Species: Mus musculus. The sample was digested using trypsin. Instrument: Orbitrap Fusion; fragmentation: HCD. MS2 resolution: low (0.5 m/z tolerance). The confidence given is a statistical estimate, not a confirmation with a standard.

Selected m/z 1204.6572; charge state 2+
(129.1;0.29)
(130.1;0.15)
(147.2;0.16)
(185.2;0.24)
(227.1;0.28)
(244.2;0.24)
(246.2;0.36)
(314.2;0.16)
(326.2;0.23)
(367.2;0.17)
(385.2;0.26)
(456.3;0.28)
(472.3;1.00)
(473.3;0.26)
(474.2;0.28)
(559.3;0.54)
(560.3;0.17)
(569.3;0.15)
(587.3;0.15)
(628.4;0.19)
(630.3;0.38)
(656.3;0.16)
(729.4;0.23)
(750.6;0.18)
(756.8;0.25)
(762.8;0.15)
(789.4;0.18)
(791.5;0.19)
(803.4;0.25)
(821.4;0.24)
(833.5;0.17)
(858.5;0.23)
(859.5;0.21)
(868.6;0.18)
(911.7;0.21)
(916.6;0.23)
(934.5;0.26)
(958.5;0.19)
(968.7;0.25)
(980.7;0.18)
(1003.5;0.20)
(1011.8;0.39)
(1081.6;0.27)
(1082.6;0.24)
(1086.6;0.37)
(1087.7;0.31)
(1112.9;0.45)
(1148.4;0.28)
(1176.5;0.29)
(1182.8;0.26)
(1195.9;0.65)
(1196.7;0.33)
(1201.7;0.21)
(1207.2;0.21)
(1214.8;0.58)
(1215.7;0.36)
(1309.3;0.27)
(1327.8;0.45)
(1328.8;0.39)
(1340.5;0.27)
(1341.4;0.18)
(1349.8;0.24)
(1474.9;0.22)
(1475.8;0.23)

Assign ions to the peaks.
y1-H2O	129.1
y1	147.2
b2	185.2
a3	244.2
y2	246.2
b5-H2O	456.3
y4	472.3
y4 isotope	473.3
b5	474.2
y5	559.3
y5 isotope	560.3
b6-H2O	569.3
b6	587.3
y6	630.3
b7-H2O	656.3
y7	729.4
b8-H2O	803.4
b8	821.4
y8	858.5
y16^2+	911.7
b9-H2O	916.6
b9	934.5
y18^2+	1011.8
b10	1081.6
y10	1086.6
y10 isotope	1087.7
y20^2+	1112.9
y21^2+	1148.4
b11-H2O	1176.5
precursor-H2O^2+	1195.9
y11	1214.8
y11 isotope	1215.7
y12	1327.8
y12 isotope	1328.8
y13	1474.9
y13 isotope	1475.8

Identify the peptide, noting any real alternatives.
IASDSLSFLFIKEVEVASPEVK - 0.99